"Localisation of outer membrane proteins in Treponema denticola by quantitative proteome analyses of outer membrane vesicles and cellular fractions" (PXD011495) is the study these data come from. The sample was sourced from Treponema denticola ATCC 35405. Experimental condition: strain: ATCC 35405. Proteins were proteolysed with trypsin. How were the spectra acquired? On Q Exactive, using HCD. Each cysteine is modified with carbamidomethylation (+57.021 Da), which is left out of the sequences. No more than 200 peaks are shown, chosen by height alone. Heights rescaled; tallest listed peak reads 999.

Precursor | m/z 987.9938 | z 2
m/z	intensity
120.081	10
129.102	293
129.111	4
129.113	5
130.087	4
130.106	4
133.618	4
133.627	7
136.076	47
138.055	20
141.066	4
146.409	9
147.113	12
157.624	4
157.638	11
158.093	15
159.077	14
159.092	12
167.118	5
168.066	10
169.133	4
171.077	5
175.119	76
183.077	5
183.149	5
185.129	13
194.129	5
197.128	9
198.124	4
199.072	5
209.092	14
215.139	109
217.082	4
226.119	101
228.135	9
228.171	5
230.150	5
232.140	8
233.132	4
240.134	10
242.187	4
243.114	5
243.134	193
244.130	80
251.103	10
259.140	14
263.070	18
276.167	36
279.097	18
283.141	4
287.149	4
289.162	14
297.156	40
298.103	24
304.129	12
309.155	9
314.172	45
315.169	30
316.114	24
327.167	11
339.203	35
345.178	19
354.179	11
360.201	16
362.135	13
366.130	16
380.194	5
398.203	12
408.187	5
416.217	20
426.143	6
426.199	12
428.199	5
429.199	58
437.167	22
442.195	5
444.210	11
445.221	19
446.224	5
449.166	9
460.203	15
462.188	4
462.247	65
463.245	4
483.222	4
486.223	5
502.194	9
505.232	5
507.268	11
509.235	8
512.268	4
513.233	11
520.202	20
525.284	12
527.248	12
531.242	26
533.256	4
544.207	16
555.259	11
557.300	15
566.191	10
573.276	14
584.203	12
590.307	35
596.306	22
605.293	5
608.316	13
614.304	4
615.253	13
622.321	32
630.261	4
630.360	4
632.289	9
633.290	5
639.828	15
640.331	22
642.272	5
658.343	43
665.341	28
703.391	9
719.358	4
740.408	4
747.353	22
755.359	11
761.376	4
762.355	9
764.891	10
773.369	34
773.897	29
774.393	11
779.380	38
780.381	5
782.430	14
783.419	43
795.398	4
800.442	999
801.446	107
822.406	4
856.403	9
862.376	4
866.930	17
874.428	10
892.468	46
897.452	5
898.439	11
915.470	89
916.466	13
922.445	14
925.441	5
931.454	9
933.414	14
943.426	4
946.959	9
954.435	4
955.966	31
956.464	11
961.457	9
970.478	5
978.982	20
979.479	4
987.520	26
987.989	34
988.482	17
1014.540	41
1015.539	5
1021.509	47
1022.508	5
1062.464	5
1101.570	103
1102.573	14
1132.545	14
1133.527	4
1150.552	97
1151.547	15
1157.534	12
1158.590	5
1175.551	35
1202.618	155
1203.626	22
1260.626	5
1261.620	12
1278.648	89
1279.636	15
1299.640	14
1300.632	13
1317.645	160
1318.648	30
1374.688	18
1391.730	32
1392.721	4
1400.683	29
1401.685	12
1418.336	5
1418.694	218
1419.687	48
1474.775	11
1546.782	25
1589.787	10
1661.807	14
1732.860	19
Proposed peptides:
1. IEADKTDTSVDPLQWTR: near certain, 99%
Modified residues: none
Elemental formula: C85H135N23O31
Calculated monoisotopic mass: 1973.9694 Da
Precursor error: +1.8 ppm
Bond coverage: 16 of 16
Organism: Treponema denticola
Neutral mass: 1973.973 Da
Stretches of unproven order: none
Identified fragments: 800.442 [y6], 1418.694 [y12], 243.134 [b2], 1317.645 [y11], 1202.618 [y10], 215.139 [a2], 801.446 [y6+i], 1101.570 [y9], 915.470 [y7], 244.130 [internal DK], 175.119 [y1], 462.247 [y3], 429.199 [b4], 1419.687 [y12+i], 314.172 [b3], 783.419 [y6-17], 658.343 [b6], 1014.540 [y8], 276.167 [y2], 1175.551 [b11], 339.203 [internal PLQ], 590.307 [y4], 773.369 [b7], 987.989 [precursor(2+)], 1318.648 [y11+i], 315.169 [internal ADK], 773.897 [y13(2+)], 1400.683 [y12-18], 1546.782 [y13], 316.114 [internal EAD], 298.103 [internal EAD-18], 1203.626 [y10+i], 640.331 [b6-18], 416.217 [internal ADKT], 978.982 [precursor-18(2+)], 445.221 [y3-17], 345.178 [internal DKT], 1732.860 [y15], 866.930 [y15(2+)], 988.482 [precursor(2+)+i], 460.203 [internal DKTD], 158.093 [y1-17], 573.276 [y4-17], 1299.640 [y11-18], 1102.573 [y9+i], 922.445 [y16-18(2+)], 782.430 [y6-18], 1661.807 [y14], 259.140 [y2-17], 916.466 [y7+i], 159.092 [imm W], 1157.534 [b11-18], 525.284 [internal PLQW], 1401.685 [y12-18+i], 444.210 [internal EADK], 755.359 [b7-18], 898.439 [y7-17], 774.393 [y13(2+)+i], 327.167 [internal DKT-18], 764.891 [y13-18(2+)], 931.454 [y16(2+)], 703.391 [y5], 856.403 [b8-18], 961.457 [b9], 446.224 [internal KTDT], 1015.539 [y8+i], 129.113 [imm R], 897.452 [y7-18], 199.072 [internal TD-18], 230.150 [internal KT], 217.082 [internal TD], 822.406 [y14-18(2+)], 979.479 [precursor-18(2+)+i]